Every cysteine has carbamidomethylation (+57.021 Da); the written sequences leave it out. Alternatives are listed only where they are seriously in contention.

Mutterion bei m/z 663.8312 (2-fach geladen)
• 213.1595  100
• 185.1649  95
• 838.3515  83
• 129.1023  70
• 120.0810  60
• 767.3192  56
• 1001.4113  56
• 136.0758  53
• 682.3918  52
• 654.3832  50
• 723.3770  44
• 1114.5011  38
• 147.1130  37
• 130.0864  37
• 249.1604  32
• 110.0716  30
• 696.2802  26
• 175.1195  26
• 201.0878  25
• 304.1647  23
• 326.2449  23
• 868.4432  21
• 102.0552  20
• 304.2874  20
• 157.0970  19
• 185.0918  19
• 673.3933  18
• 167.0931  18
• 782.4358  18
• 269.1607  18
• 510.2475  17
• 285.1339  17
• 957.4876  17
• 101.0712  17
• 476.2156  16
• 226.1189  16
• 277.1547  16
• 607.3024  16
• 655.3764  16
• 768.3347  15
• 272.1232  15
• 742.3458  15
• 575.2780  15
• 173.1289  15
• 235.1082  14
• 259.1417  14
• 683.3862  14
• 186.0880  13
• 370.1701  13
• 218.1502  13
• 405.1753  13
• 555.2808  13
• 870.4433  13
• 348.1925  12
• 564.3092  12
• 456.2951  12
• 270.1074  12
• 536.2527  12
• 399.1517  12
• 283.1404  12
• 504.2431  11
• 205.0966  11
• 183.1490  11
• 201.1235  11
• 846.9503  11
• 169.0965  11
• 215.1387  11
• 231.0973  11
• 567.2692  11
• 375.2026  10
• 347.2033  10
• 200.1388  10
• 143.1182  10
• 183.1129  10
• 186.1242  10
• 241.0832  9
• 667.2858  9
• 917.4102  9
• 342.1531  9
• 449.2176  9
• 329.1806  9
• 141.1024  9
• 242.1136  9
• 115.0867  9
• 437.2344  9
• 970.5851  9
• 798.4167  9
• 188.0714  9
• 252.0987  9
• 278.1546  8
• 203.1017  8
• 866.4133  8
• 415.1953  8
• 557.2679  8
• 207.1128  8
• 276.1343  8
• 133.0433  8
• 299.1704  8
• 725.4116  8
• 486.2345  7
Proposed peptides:
1) LVLYAACSCAAK	very high
Precursor mass error: +0.5 ppm
Backbone bonds with an ion: 9 of 11
Source protein: tRNA (guanine(26)-N(2))-dimethyltransferase (TGGT1_267480, S7UHU1)
Protein positions: 372-383
Observed mass: 1325.648 Da
Peak labels: [(129.1023, "y1-H2O+"), (130.0864, "y1-NH3+"), (133.0433, "C(cam) immonium"), (136.0758, "Y immonium"), (147.1130, "y1+"), (185.1649, "a2+"), (200.1388, "y2-H2O+"), (201.1235, "y2-NH3+"), (213.1595, "b2+"), (218.1502, "y2+"), (326.2449, "b3+"), (348.1925, "int. LYA"), (449.2176, "y4+"), (536.2527, "y5+"), (696.2802, "y6+"), (767.3192, "y7+"), (838.3515, "y8+"), (1001.4113, "y9+"), (1114.5011, "y10+")]

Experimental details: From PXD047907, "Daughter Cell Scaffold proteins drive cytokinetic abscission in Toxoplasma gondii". Derived from Toxoplasma gondii GT1. Sample conditions: material: tachyzoites. Proteolytic enzyme: trypsin. Instrument: Q Exactive.